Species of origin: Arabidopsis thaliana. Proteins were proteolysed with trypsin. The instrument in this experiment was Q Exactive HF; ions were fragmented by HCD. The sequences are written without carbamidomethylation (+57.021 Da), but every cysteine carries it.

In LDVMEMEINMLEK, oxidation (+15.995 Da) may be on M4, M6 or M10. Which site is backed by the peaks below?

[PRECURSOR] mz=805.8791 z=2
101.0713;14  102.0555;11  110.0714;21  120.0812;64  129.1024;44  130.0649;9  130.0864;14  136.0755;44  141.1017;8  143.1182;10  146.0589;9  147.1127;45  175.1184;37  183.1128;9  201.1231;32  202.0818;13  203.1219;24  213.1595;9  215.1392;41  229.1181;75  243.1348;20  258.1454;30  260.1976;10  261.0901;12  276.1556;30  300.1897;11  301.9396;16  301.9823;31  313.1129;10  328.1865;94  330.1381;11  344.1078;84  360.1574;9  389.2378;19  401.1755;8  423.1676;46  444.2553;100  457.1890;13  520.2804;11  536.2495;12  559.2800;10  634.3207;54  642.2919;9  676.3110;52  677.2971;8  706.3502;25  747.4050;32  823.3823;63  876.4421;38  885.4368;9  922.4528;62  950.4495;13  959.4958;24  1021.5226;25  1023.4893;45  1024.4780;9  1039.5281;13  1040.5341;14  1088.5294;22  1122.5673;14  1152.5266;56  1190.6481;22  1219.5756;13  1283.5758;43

The site is M6, that is, LDVMEM(+15.99)EINMLEK. When tested against y8 at 1023.4893 and y9 at 1152.5266, the placement at M6 holds and the placement at M4 does not. The ion evidence from y5 at 634.3207, y6 at 747.4050 and y7 at 876.4421 matches a modified M6 and not a modification on M10.

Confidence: 99%
Peak identities:
147.1127: y1
276.1556: y2
389.2378: y3
520.2804: y4
634.3207: y5
747.4050: y6
876.4421: y7
1023.4893: y8
1152.5266: y9
1283.5758: y10
642.2919: y10^2
229.1181: b2
328.1865: b3
129.1024: y1-H2O
130.0864: y1-NH3
258.1454: y2-H2O
1088.5294: y9-CH4SO
1219.5756: y10-CH4SO
201.1231: a2
300.1897: a3
360.1574: int. VME
102.0555: imm(E)